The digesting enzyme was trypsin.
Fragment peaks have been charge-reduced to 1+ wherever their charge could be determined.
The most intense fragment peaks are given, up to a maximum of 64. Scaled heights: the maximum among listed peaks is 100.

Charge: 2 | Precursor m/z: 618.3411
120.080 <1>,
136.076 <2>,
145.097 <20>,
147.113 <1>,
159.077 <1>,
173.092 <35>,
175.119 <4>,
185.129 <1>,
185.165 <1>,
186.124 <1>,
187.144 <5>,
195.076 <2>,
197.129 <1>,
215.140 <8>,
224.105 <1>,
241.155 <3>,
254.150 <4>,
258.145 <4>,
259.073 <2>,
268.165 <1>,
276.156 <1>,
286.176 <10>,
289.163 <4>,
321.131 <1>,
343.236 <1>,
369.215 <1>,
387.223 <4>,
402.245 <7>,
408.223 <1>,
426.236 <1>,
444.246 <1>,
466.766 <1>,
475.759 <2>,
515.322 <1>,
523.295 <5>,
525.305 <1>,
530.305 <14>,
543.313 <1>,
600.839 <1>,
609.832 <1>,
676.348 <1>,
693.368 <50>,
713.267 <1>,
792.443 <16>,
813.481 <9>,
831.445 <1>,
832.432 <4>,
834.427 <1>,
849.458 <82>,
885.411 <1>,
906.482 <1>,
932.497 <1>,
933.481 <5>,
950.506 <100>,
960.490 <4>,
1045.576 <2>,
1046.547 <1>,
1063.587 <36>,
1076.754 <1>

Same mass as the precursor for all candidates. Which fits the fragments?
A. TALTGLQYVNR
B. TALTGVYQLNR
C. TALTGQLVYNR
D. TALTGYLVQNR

B. Matching b and y ions: 11 for A, 16 for B, 11 for C and 11 for D.

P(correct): 99%
Labelled peaks: imm(Y) 136.076 | a2 145.097 | int(TG) 159.077 | b2 173.092 | y1 175.119 | int(AL) 185.129 | int(LT-28) 187.144 | int(LT-18) 197.129 | int(LT) 215.140 | int(TGV) 258.145 | b3-18 268.165 | b3 286.176 | y2 289.163 | b4-18 369.215 | b4 387.223 | y3 402.245 | b5-18 426.236 | b5 444.246 | y8^2+ 475.759 | a6 515.322 | y9-18^2+ 523.295 | b6-18 525.305 | y4 530.305 | b6 543.313 | p-17^2+ 609.832 | y5-17 676.348 | y5 693.368 | y6 792.443 | y7-17 832.432 | b8 834.427 | y7 849.458 | y8-18 932.497 | y8-17 933.481 | y8 950.506 | y9-18 1045.576 | y9 1063.587